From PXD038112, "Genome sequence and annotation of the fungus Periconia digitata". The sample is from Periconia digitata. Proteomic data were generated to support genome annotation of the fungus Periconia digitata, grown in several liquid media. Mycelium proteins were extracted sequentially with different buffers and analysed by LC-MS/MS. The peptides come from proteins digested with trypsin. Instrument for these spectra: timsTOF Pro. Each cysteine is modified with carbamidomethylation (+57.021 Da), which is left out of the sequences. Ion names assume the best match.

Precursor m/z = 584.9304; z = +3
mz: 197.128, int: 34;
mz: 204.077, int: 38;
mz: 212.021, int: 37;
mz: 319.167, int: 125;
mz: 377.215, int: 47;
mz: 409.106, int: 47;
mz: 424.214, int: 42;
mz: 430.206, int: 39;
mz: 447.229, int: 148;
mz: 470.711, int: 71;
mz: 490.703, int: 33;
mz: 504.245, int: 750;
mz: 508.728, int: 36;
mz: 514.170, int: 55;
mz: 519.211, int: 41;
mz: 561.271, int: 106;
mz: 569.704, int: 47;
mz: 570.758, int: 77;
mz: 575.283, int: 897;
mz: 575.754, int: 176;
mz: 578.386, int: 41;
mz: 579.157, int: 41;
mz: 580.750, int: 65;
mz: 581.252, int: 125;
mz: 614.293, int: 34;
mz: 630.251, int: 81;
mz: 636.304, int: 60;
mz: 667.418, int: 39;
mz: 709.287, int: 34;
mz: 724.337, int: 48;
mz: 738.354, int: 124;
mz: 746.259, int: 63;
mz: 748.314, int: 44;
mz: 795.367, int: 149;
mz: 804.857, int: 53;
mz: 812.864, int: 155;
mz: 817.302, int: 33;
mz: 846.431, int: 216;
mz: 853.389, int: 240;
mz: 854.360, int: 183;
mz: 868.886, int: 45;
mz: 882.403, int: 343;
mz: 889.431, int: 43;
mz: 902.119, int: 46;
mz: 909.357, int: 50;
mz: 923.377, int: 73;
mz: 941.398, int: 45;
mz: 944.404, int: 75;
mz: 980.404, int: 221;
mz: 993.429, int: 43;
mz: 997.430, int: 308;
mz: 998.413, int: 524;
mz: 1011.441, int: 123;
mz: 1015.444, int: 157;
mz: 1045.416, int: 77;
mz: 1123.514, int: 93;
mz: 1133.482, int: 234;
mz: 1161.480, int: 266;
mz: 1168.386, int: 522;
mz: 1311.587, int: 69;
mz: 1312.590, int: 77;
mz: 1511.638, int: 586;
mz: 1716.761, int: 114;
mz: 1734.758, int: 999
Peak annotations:
- 319.167: y3 +GSR
- 447.229: y4 +Q
- 504.245: y5 +G
- 575.283: y6 +A
- 738.354: y7 +Y
- 795.367: y8 +G
- 882.403: y9 +S
- 1011.441: y10 +E
- 1311.587: y12 +HY
- 1511.638: y14 +AE
- 812.864: y15(2+) +L
- 1015.444: b9
- 430.206: y4-NH3
- 993.429: y10-H2O
- 424.214: b4-H2O
- 561.271: b5-H2O
- 724.337: b6-H2O
- 853.389: b7-H2O
- 854.360: b7-NH3
- 941.398: b8-NH3
- 470.711: b8-H2O(2+)
- 997.430: b9-H2O
- 998.413: b9-NH3
- 1161.480: b10-NH3
- 580.750: b10-H2O(2+)
- 581.252: b10-NH3(2+)
- 709.287: b13-NH3(2+)
- 1312.590: y12 13C
Top hit: QLAEHYESGYAGQGSR - very high, 99%
Modified residues: none
Formula: C74H109N23O27
Calculated mass: 1751.7863 Da
Precursor mass error: -9.7 ppm
Intensity explained: 60%
Organism: Periconia digitata
Measured neutral mass: 1751.769 Da